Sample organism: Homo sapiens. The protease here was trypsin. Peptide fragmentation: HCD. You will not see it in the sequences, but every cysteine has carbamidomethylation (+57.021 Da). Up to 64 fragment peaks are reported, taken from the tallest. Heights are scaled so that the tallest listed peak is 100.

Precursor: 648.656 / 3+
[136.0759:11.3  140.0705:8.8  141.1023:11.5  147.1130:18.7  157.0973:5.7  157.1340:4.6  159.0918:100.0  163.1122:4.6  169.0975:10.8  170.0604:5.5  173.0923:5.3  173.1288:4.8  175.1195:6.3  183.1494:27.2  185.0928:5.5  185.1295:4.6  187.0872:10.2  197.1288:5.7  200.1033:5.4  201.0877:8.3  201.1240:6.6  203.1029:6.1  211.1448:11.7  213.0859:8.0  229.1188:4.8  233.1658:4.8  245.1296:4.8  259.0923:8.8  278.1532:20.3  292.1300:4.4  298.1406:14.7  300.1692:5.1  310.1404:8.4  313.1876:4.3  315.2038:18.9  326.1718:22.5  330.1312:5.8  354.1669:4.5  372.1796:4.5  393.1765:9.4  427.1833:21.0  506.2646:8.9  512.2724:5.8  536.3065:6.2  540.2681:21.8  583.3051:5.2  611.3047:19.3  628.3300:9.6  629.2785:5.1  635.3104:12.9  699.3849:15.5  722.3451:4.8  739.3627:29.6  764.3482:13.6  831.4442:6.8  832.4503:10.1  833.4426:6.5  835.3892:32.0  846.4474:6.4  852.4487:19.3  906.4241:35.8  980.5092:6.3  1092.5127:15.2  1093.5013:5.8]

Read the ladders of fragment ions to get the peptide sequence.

The neutral mass is 1942.946 Da for the 3+ precursor at m/z 648.656.

y ions in order from the C-terminus, measured from water plus a proton (19.018):
y1 147.1130: +128.0952 = K
y2 278.1532: +131.0402 = M
y3 393.1765: +115.0233 = D
y4 506.2646: +113.0881 = L/I
y5 635.3104: +129.0458 = E
y6 764.3482: +129.0378 = E
y7 835.3892: +71.0410 = A
y8 906.4241: +71.0349 = A
y9 1092.5127: +186.0886 = W
Mass difference, last y ion to MH+: 851.44 = a gap that this step does not resolve

b ladder from the N-terminus, baseline proton = 1.007:
b2 169.0975: +168.0902 = a gap that may be A + P (this step gives no order)
b3 298.1406: +129.0431 = E
b4 427.1833: +129.0427 = E
b5 540.2681: +113.0848 = L/I
b6 611.3047: +71.0366 = A
b7 739.3627: +128.0580 = Q
b8 852.4487: +113.0860 = L/I

Result: {168.0902}EELAQLWAAEELDMK, incomplete where a mass is shown. Any L could be I.

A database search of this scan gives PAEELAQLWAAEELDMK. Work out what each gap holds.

Gap 168.0902 -> PA (168.090)
Its calculated mass is 1942.935 Da, and the precursor gives 1942.946.

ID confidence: very high
Ion assignments:
141.1023 a2+
147.1130 y1+
157.1340 int(LA-CO)
159.0918 immonium W
169.0975 b2+
173.0923 int(AE-CO)
185.1295 int(LA)
200.1033 int(AQ)
201.0877 int(AE)
201.1240 int(LD-CO)
229.1188 int(LD)
259.0923 int(EE)
278.1532 y2+
298.1406 b3+
300.1692 int(LW)
313.1876 int(LAQ)
330.1312 int(AEE)
354.1669 int(EEL-H2O)
372.1796 int(EEL)
393.1765 y3+
427.1833 b4+
506.2646 y4+
512.2724 a5+
540.2681 b5+
611.3047 b6+
635.3104 y5+
739.3627 b7+
764.3482 y6+
835.3892 y7+
852.4487 b8+
906.4241 y8+
1092.5127 y9+